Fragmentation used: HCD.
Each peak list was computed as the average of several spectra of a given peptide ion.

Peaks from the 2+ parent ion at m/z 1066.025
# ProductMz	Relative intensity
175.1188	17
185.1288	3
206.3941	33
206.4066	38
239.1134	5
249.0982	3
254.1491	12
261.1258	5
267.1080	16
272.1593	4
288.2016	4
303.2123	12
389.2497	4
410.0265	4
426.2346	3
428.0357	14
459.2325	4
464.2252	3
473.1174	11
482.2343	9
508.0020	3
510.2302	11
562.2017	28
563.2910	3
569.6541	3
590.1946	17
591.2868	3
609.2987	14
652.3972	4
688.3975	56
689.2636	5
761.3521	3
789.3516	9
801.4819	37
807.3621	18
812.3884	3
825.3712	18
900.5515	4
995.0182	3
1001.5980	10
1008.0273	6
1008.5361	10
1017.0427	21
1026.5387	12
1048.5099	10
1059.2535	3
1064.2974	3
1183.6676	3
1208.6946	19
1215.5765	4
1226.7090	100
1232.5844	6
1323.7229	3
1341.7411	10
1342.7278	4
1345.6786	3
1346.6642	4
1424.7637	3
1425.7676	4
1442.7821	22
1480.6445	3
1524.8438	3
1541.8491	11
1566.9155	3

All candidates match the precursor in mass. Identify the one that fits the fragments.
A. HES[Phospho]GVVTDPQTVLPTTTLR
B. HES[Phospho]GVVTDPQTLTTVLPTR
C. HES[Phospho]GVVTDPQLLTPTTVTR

Choose A, HES[Phospho]GVVTDPQTVLPTTTLR. b and y ions matched in the spectrum: 14 for A, 10 for B and 9 for C.

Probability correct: 99%
Peaks accounted for:
- 1226.7090: y11
- 688.3975: y6
- 801.4819: y7
- 562.2017: a5
- 1442.7821: y13
- 1017.0427: precursor-H3PO4 2+
- 1208.6946: y11-H2O
- 807.3621: b8-H3PO4
- 590.1946: b5
- 175.1188: y1
- 267.1080: b2
- 1541.8491: y14
- 473.1174: b4-H2O
- 1001.5980: y9
- 1341.7411: y12
- 1232.5844: b12-H3PO4
- 689.2636: b6
- 239.1134: a2
- 1425.7676: y13-NH3
- 900.5515: y8
- 1346.6642: b13-H3PO4 iso1
- 1342.7278: y12 iso1
- 288.2016: y2
- 389.2497: y3
- 249.0982: b2-H2O
- 1424.7637: y13-H2O
- 591.2868: b6-H3PO4
- 1345.6786: b13-H3PO4
- 1323.7229: y12-H2O
- 426.2346: int(PQTV)